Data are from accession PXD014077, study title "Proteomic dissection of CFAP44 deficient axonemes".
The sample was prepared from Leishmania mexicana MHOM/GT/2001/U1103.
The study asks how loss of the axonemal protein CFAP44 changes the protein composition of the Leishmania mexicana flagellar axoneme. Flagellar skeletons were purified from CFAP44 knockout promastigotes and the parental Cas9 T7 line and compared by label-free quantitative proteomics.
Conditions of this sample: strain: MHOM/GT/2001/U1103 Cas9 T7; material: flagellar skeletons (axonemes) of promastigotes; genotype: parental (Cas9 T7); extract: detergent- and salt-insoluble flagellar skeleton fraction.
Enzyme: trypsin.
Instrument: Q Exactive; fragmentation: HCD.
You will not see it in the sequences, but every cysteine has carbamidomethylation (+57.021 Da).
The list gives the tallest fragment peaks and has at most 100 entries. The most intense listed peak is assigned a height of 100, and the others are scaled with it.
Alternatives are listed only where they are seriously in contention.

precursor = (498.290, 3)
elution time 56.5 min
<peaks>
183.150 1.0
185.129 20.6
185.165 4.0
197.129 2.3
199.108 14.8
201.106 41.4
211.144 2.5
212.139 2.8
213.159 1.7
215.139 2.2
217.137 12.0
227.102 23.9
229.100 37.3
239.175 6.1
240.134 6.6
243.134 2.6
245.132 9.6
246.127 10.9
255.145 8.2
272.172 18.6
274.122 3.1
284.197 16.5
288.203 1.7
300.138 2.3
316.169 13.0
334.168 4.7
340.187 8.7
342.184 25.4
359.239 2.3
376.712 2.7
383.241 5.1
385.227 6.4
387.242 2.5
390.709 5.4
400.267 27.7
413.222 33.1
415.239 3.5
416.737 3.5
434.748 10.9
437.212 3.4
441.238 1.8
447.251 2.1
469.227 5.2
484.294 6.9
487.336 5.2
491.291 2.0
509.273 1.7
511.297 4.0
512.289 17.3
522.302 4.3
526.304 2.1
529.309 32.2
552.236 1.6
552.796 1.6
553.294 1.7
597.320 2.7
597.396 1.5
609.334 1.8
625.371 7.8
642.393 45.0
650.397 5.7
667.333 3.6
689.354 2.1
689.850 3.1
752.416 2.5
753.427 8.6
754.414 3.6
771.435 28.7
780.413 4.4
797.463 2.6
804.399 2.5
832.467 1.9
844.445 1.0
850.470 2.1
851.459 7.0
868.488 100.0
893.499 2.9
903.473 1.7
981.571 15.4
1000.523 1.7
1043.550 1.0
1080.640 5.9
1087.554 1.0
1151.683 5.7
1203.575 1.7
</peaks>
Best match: PMLAVLPEIEKPR
Estimated confidence: 0.99
Mods: none; Elemental formula: C68H117N17O18S; Monoisotopic mass: 1491.8483 Da; Taxon: Leishmania mexicana; Precursor neutral mass: 1491.848 Da
Identified fragments: 183.150 -> internal LP-CO | 185.129 -> internal LA | 185.165 -> internal VL-CO | 199.108 -> internal PE-CO | 201.106 -> a2 | 211.144 -> internal LP | 213.159 -> internal VL | 215.139 -> internal EI-CO | 217.137 -> internal ML-CO | 227.102 -> internal PE | 229.100 -> b2 | 243.134 -> internal EI | 245.132 -> internal ML | 255.145 -> y2-NH3 | 272.172 -> y2 | 284.197 -> internal LAV | 316.169 -> internal MLA | 340.187 -> internal LPE | 342.184 -> b3 | 383.241 -> y3-NH3 | 385.227 -> a4 | 400.267 -> y3 | 413.222 -> b4 | 415.239 -> internal MLAV | 434.748 -> y7 2+ | 469.227 -> internal PEIE | 484.294 -> a5 | 491.291 -> y8 2+ | 511.297 -> y4-H2O | 512.289 -> b5 | 529.309 -> y4 | 597.320 -> internal PEIEK | 625.371 -> b6 | 642.393 -> y5 | 753.427 -> y6-H2O | 754.414 -> y6-NH3 | 771.435 -> y6 | 850.470 -> y7-H2O | 868.488 -> y7 | 981.571 -> y8 | 1080.640 -> y9 | 1151.683 -> y10